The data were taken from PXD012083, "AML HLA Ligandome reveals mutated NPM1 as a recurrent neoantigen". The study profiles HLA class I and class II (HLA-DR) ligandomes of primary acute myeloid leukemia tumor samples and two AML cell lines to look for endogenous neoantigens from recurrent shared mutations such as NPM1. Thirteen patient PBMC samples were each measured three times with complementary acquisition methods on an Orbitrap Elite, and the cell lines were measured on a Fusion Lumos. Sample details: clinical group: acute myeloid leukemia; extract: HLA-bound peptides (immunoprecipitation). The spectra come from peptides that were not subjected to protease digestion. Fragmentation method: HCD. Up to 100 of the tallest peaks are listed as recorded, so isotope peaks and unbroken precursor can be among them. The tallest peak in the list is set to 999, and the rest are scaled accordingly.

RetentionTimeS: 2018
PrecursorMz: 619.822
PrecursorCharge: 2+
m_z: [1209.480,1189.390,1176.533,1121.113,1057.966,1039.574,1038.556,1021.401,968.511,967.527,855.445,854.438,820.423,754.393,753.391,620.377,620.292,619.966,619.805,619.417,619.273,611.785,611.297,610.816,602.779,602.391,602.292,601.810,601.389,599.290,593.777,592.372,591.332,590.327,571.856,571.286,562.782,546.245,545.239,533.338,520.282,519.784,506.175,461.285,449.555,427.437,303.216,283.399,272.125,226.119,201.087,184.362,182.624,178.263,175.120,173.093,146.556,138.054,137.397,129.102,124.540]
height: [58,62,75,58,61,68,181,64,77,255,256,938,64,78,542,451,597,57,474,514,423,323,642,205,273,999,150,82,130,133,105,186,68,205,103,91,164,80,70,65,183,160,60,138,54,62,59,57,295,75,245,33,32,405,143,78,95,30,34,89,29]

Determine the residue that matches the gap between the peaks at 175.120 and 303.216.
The two peaks differ by 128.096; this matches lysine (K), residue mass 128.095.

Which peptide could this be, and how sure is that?
#1 EAALTYEASKR (very strong, 99%)

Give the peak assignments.
173.093 a2 | 175.120 y1 | 201.087 b2 | 272.125 b3 | 303.216 y2 | 461.285 y4 | 519.784 y9++ | 520.282 y9++ isotope | 590.327 y5 | 591.332 y5 isotope | 610.816 precursor-H2O++ | 753.391 y6 | 754.393 y6 isotope | 854.438 y7 | 855.445 y7 isotope | 967.527 y8 | 1038.556 y9

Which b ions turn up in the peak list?
b2 and b3.

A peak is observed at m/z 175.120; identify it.
That peak, m/z 175.120, is y1: the last residue (R), charge 1+.

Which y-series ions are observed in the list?
y1, y2, y4, y5, y6, y7, y8 and y9.

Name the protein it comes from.
Gamma-tubulin complex component 6 (TUBGCP6, Q96RT7), residues 284 to 294.